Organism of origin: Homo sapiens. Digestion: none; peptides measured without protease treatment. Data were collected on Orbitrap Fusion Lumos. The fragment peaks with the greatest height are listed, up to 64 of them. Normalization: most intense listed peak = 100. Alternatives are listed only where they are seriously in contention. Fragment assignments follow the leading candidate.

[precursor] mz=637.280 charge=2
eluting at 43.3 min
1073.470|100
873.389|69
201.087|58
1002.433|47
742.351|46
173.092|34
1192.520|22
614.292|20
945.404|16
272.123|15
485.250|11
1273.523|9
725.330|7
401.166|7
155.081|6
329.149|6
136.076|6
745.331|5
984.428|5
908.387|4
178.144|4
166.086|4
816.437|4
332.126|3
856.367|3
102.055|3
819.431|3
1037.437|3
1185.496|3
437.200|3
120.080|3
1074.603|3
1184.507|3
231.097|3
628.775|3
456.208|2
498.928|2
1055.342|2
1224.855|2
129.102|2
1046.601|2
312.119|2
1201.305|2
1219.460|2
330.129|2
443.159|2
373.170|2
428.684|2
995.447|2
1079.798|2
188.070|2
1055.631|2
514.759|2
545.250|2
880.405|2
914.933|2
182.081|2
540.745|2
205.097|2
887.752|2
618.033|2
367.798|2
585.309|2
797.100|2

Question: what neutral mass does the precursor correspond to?
1272.545 Da, calculated as (m/z − 1.00728) × 2.

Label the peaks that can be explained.
102.055 = immonium E, 120.080 = immonium F, 136.076 = immonium Y, 166.086 = y1, 173.092 = a2, 201.087 = b2, 272.123 = b3, 312.119 = EAE-H2O internal, 329.149 = y2, 330.129 = EAE internal, 332.126 = AEM internal, 373.170 = a4, 401.166 = b4, 428.684 = y6-NH3^2, 437.200 = y6^2, 485.250 = y3, 545.250 = MQER internal, 614.292 = y4, 725.330 = y5-NH3, 742.351 = y5, 856.367 = y6-NH3, 873.389 = y6, 945.404 = b8, 984.428 = y7-H2O, 1002.433 = y7, 1073.470 = y8, 1184.507 = y9-H2O

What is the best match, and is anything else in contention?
{"AEAEMQERYF": "secure, 99%"}